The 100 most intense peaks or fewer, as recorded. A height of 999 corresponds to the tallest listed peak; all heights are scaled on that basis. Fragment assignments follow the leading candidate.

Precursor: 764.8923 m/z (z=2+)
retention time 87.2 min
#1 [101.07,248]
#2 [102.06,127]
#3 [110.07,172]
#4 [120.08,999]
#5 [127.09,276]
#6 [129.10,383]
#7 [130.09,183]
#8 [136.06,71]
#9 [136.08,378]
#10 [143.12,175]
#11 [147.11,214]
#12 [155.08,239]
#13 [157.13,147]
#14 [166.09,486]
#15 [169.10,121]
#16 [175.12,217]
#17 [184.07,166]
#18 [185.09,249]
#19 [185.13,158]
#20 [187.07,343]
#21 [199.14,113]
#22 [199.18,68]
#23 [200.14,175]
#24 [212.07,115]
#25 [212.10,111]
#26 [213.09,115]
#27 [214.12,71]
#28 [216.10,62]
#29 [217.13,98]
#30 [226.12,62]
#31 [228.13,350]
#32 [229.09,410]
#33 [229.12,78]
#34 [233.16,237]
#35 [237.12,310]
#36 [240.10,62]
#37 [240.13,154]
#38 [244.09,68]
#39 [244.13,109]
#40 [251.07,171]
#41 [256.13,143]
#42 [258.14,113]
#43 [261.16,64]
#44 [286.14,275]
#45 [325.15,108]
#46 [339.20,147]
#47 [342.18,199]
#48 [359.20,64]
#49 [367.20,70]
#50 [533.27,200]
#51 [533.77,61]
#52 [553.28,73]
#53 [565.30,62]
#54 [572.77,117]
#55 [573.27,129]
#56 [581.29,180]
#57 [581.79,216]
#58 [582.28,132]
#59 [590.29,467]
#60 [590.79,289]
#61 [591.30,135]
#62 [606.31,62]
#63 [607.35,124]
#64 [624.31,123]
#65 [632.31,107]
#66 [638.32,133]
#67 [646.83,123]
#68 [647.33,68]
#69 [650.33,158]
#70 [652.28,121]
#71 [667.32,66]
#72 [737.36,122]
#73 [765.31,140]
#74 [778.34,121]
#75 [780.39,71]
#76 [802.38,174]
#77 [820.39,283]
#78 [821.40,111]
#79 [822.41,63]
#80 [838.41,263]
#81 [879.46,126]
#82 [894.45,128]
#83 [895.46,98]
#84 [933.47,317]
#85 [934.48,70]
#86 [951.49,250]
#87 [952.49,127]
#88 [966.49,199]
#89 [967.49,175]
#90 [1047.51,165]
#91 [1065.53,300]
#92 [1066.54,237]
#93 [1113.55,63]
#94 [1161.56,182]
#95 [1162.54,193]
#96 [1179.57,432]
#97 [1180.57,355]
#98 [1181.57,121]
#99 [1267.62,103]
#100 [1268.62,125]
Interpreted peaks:
166.09,y1 +F
237.12,y2 +A
879.46,y8
187.07,b2 +EG
286.14,b3 +V
650.33,b6 +VQH
737.36,b7 +S
838.41,b8 +T
951.49,b9 +I
1065.53,b10 +N
533.27,b10^2
1179.57,b11 +N
590.29,b11^2
646.83,b12^2 +L
367.20,b4-H2O
632.31,b6-H2O
820.39,b8-H2O
933.47,b9-H2O
1047.51,b10-H2O
1161.56,b11-H2O
1162.54,b11-NH3
581.29,b11-H2O^2
638.32,b12-NH3^2
102.06,a1
258.14,a3
157.13,LA-CO internal
185.13,LA internal
199.14,VV internal
200.14,VQ-CO internal
228.13,VQ internal
229.09,NN internal
342.18,INN internal
101.07,immonium Q
110.07,immonium H
120.08,immonium F
533.77,b10^2 iso1
581.79,b11-H2O^2 iso1
590.79,b11^2 iso1
647.33,b12^2 iso1
821.40,b8-H2O iso1
934.48,b9-H2O iso1
952.49,b9 iso1
1066.54,b10 iso1
1180.57,b11 iso1
1181.57,b11 iso2
Suggested sequence: EGVVQHSTINNLAF, very strong, 99%
Formula: C67H105N19O22 | Monoisotopic mass: 1527.7682 Da | Precursor error: +1.2 ppm | Bond coverage: 10 of 13 | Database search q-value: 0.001 | Neutral mass: 1527.770 Da | Peptide ends: one end was not made by the enzyme

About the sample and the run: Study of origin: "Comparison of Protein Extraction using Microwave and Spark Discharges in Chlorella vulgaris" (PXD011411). The sample was prepared from Chlorella vulgaris. Sample details: material: whole cells; treatment: spark discharge; extract: pellet; time: directly processed. The proteins were cleaved with trypsin. Spectra were acquired by HCD fragmentation; the instrument was Q Exactive.